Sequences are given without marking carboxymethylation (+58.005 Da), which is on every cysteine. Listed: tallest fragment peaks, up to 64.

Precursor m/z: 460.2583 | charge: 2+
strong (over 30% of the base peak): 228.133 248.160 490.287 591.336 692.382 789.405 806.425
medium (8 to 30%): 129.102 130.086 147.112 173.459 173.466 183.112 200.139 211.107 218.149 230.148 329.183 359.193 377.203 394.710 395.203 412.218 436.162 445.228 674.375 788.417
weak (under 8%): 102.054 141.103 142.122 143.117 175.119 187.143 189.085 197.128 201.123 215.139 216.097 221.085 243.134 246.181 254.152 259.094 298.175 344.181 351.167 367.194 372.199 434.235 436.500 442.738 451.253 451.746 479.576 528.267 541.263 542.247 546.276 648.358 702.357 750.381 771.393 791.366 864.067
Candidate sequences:
1. INTTLETK (prob. 99%)
Mods: none
Formula: C39H70N10O15
Calculated monoisotopic mass: 918.5022 Da
Mass error: -0.2 ppm
Cleavages seen: 7 of 7
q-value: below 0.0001
Neutral mass: 918.502 Da
Peak identities: y1+ 147.11 | y2+ 248.16 | y3+ 377.20 | y4+ 490.29 | y5+ 591.34 | y6+ 692.38 | y7+ 806.43 | b2+ 228.13 | b3+ 329.18 | y1-H2O+ 129.10 | y1-NH3+ 130.09 | y2-H2O+ 230.15 | y3-H2O+ 359.19 | y6-H2O+ 674.38 | y7-H2O+ 788.42 | y7-NH3+ 789.41 | y7-H2O++ 394.71 | y7-NH3++ 395.20 | b2-NH3+ 211.11 | b4-H2O+ 412.22 | a2+ 200.14 | precursor-H2O++ 451.25 | precursor-NH3++ 451.75 | internal-TL-CO 187.14 | internal-TL-H2O 197.13 | internal-TL 215.14 | internal-NT 216.10 | internal-LE 243.13 | internal-TLE 344.18 | internal-TTLE 445.23 | imm E 102.05

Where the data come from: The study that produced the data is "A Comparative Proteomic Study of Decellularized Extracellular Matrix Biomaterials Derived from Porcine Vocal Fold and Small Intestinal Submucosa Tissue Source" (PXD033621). Biological source: Sus scrofa. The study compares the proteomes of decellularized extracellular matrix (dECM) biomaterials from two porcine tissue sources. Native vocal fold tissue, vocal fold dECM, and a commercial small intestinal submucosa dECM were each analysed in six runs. Conditions of this sample: material: vocal fold; treatment: native (not decellularized). Digestion: trypsin. For these measurements the instrument was Orbitrap Fusion.